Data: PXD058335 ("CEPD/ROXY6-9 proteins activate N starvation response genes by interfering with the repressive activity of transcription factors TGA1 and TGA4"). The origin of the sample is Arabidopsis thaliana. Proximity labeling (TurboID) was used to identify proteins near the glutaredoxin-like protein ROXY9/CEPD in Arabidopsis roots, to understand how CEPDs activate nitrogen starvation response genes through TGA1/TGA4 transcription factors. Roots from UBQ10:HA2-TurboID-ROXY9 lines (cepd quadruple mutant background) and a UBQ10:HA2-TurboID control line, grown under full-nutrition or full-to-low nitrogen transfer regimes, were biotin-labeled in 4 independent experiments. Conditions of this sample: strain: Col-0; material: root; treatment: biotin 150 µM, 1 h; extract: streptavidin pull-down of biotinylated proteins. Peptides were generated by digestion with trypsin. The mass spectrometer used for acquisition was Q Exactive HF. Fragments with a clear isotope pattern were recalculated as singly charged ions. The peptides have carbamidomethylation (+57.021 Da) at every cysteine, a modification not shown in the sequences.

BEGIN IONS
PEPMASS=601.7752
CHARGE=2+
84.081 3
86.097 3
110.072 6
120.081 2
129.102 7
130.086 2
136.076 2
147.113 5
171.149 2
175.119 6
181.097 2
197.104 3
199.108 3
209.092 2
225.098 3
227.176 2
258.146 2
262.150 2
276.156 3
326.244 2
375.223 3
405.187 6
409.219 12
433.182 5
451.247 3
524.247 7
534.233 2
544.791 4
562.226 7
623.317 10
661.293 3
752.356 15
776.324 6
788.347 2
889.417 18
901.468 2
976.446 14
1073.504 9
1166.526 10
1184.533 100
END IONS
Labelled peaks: 175.119 y1 | 262.150 y2 | 409.219 y3 | 524.247 y4 | 623.317 y5 | 752.356 y6 | 889.417 y7 | 976.446 y8 | 1073.504 y9 | 209.092 b2-H2O | 433.182 b4-H2O | 562.226 b5-H2O | 661.293 b6-H2O | 776.324 b7-H2O | 199.108 a2 | 197.104 int(SH-CO) | 225.098 int(SH) | 110.072 imm(H) | 120.081 imm(F)
First choice: EPSHEVDFSR
Assignment confidence: 0.99
Molecular formula: C51H75N15O19 | Theoretical neutral mass: 1201.5364 Da | Precursor mass error: -0.4 ppm | Explained intensity: 44% | Neutral mass: 1201.536 Da | Residues the ladder does not order: none